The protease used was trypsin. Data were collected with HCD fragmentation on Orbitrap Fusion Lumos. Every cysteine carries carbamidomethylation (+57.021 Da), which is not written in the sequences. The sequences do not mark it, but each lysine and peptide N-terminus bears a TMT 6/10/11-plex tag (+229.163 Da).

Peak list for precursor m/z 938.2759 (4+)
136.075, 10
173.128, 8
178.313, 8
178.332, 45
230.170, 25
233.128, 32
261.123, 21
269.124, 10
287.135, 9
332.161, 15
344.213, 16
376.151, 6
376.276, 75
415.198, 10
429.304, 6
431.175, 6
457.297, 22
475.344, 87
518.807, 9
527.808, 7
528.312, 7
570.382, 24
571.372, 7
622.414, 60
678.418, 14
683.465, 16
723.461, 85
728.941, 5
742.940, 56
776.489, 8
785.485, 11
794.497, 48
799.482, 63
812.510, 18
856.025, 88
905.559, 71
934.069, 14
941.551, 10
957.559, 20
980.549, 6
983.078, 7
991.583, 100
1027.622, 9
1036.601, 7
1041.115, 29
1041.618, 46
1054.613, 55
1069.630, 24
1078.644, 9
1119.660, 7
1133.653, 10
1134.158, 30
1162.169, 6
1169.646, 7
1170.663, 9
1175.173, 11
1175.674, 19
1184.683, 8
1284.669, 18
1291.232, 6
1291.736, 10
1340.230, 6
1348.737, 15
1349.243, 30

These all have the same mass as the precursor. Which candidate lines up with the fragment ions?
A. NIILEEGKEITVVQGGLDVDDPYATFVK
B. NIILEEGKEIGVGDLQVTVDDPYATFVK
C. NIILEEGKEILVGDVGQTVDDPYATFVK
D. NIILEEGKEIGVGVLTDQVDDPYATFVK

The answer is NIILEEGKEILVGDVGQTVDDPYATFVK, option C. Matched b and y ions per candidate: 22 for A, 22 for B, 28 for C and 21 for D.

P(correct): 99%
Peak annotations: 136.08 -> imm. Y; 230.17 -> cleaved tag; 233.13 -> PY-CO internal; 261.12 -> PY internal; 269.12 -> GQT-H2O internal; 287.14 -> GQT internal; 332.16 -> PYA internal; 344.21 -> b1; 376.15 -> DPY internal; 376.28 -> y1; 429.30 -> a2; 431.18 -> TVDD internal; 457.30 -> b2; 475.34 -> y2; 518.81 -> y7-H2O^2; 527.81 -> y7^2; 528.31 -> y7^2+i; 570.38 -> b3; 622.41 -> y3; 678.42 -> b8^2; 683.47 -> b4; 723.46 -> y4; 742.94 -> b9^2; 776.49 -> y5-H2O; 794.50 -> y5; 799.48 -> b10^2; 812.51 -> b5; 856.03 -> b11^2; 905.56 -> b12^2; 934.07 -> b13^2; 941.55 -> b6; 957.56 -> y6; 983.08 -> b14-NH3^2; 991.58 -> b14^2; 1036.60 -> y7-H2O; 1041.12 -> b15^2; 1041.62 -> b15^2+i; 1054.61 -> y7; 1069.63 -> b16^2; 1133.65 -> b17^2; 1169.65 -> y8; 1175.17 -> b18-H2O^2; 1175.67 -> b18-NH3^2; 1284.67 -> y9; 1291.23 -> b20^2; 1291.74 -> b20^2+i; 1340.23 -> b21-NH3^2; 1348.74 -> b21^2; 1349.24 -> b21^2+i